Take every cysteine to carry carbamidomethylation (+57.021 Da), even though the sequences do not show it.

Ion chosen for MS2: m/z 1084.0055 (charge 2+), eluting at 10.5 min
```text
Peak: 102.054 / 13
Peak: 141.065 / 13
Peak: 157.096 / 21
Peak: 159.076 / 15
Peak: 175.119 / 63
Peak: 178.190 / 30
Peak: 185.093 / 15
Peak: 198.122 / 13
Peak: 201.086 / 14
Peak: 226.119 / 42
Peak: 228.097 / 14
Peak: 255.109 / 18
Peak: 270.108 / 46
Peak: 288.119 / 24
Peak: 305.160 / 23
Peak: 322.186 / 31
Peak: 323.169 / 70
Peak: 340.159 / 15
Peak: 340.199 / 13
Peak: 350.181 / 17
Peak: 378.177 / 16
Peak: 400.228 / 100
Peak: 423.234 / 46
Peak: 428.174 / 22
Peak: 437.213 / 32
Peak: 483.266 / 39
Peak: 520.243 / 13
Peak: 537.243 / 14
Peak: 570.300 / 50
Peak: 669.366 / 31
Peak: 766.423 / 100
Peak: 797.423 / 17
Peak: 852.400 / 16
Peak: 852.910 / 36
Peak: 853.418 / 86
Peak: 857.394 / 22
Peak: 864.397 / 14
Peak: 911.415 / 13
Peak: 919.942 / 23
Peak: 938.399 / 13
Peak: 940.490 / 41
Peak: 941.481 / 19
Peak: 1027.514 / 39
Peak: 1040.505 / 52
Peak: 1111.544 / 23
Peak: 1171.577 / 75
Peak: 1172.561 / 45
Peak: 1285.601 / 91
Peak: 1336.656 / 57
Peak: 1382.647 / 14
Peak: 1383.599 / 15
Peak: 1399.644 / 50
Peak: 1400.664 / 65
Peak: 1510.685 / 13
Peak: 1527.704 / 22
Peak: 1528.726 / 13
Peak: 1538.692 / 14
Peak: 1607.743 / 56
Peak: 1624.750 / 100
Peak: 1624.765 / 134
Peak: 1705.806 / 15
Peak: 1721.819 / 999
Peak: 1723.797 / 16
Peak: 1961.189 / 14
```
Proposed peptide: GTEASPPQNNSGSSSPVFTFR
Estimated confidence: 0.99
Mods: none
Precursor mass error: -0.6 ppm
Share of listed intensity explained: 72%
Observed mass: 2165.996 Da
Identified fragments:
175.119: y1
322.186: y2
423.234: y3
570.300: y4
669.366: y5
766.423: y6
940.490: y8
1027.514: y9
1171.577: y11
1285.601: y12
1399.644: y13
1527.704: y14
1624.765: y15
1721.819: y16
159.076: b2
288.119: b3
305.160: y2-NH3
1382.647: y13-NH3
1510.685: y14-NH3
1607.743: y15-NH3
852.400: y16-H2O²⁺
852.910: y16-NH3²⁺
141.065: b2-H2O
270.108: b3-H2O
428.174: b5-H2O
157.096: int. SP-CO
185.093: int. SP
198.122: int. PQ-CO
201.086: int. EA
226.119: int. PQ
323.169: int. PPQ
340.159: int. PQN
437.213: int. PPQN
102.054: imm E

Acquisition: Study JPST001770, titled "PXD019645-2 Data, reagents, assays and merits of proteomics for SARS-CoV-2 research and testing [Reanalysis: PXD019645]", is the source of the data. The digest was prepared with trypsin. For these measurements the instrument was Orbitrap Fusion Lumos.